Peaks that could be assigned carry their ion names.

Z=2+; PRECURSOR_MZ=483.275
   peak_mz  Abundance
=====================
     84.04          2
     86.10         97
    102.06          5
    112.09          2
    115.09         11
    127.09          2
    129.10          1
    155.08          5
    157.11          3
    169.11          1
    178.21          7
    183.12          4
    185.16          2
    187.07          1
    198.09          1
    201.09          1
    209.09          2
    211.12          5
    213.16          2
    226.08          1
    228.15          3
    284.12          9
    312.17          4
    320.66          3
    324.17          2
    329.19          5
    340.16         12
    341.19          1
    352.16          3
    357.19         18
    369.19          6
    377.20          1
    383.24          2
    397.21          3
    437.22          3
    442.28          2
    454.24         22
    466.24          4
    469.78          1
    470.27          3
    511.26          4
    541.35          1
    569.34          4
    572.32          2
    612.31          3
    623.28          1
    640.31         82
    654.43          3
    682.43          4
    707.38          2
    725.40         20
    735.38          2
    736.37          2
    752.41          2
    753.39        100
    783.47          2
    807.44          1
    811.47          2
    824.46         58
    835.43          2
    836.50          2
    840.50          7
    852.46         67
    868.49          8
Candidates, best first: no reliable match

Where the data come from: Derived from Borreliella burgdorferi. The sample: run type: fraction series; strain: B31-5A4; extract: total proteome, high pH reversed-phase fractionation; fraction: fraction 2.